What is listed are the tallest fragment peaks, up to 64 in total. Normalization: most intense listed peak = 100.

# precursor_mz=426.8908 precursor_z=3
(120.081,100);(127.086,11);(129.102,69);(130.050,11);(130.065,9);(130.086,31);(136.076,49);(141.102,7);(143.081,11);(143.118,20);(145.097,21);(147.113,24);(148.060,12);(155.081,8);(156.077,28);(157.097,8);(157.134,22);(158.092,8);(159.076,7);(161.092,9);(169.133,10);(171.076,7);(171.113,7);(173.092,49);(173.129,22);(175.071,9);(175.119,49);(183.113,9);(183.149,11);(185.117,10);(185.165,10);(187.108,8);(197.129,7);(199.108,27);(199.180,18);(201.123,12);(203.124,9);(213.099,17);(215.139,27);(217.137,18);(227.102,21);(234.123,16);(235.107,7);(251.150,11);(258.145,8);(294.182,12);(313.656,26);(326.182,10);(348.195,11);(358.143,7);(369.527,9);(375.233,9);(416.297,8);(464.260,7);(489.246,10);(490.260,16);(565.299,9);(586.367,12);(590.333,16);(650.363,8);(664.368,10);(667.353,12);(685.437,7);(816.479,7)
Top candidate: ATPEMVSM[Oxidation]LKR (prob. 85%) or something else (prob. 15%)
Modifications: oxidation on M8 | Chemical formula: C53H95N15O17S2 | Error: +2.6 ppm | Intensity explained: 17% | Bond coverage: 4 of 10 | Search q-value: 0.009 | Source protein: Glutaryl-CoA dehydrogenase, mitochondrial (Gcdh, Q60759) | Protein's organism: Mus musculus
Ions assigned:
(120.081,100) [?];(127.086,11) [?];(129.102,69) [?];(130.050,11) [?];(130.065,9) [?];(130.086,31) [?];(136.076,49) [?];(141.102,7) [?];(143.081,11) [?];(143.118,20) [?];(145.097,21) [a2];(147.113,24) [?];(148.060,12) [?];(155.081,8) [b2-H2O];(156.077,28) [?];(157.097,8) [?];(157.134,22) [?];(158.092,8) [y1-NH3];(159.076,7) [?];(161.092,9) [?];(169.133,10) [?];(171.076,7) [?];(171.113,7) [?];(173.092,49) [b2];(173.129,22) [?];(175.071,9) [?];(175.119,49) [y1];(183.113,9) [?];(183.149,11) [?];(185.117,10) [?];(185.165,10) [?];(187.108,8) [?];(197.129,7) [?];(199.108,27) [?];(199.180,18) [?];(201.123,12) [?];(203.124,9) [?];(213.099,17) [?];(215.139,27) [?];(217.137,18) [?];(227.102,21) [?];(234.123,16) [?];(235.107,7) [?];(251.150,11) [?];(258.145,8) [?];(294.182,12) [?];(313.656,26) [?];(326.182,10) [?];(348.195,11) [?];(358.143,7) [?];(369.527,9) [y9+++];(375.233,9) [?];(416.297,8) [y3];(464.260,7) [?];(489.246,10) [?];(490.260,16) [?];(565.299,9) [?];(586.367,12) [y5-CH4SO];(590.333,16) [?];(650.363,8) [y5];(664.368,10) [?];(667.353,12) [?];(685.437,7) [y6-CH4SO];(816.479,7) [y7-CH4SO]

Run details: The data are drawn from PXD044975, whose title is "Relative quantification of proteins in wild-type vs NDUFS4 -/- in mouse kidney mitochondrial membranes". Sample species: Mus musculus. The sample: material: kidney mitochondrial membranes; genotype: wild type; health: healthy; time: age 4-5 weeks. The digestion used trypsin. MS/MS on Q Exactive HF, fragmentation by HCD.